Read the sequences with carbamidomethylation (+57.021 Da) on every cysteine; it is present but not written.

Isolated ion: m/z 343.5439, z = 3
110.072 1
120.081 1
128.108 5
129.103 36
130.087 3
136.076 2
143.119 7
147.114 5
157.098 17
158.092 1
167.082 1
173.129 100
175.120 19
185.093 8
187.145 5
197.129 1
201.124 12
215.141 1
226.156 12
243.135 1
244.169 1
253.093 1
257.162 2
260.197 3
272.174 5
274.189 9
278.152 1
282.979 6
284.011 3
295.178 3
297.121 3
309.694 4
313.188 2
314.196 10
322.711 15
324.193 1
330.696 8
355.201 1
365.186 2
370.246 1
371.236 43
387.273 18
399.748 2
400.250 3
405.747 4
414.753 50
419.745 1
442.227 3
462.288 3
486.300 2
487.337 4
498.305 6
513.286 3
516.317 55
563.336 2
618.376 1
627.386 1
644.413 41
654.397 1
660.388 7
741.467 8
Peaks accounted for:
y1 +R 175.120
y2 +V 274.189
y3 +L 387.273
y4 +E 516.317
y5 +K 644.413
y5++ 322.711
y6 +P 741.467
y6++ 371.236
y7++ +S 414.753
b2 +SL 201.124
y1-NH3 158.092
y2-NH3 257.162
y3-NH3 370.246
y4-H2O 498.305
y5-NH3 627.386
y5-NH3++ 314.196
y7-H2O++ 405.747
y8-H2O++ 462.288
a2 173.129
SP-CO internal 157.098
SP-H2O internal 167.082
SP internal 185.093
EL-CO internal 215.141
PK internal 226.156
EL internal 243.135
SPK-H2O internal 295.178
SPK internal 313.188
PKE internal 355.201
First choice: SLSPKELVR, 99%
PTMs: none
Precursor mass error: +7.1 ppm
Bonds covered: 7 of 8
Protein's organism: Homo sapiens
Measured neutral mass: 1027.610 Da

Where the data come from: Source species: Homo sapiens. The digestion used trypsin. Ion dissociation was performed by HCD.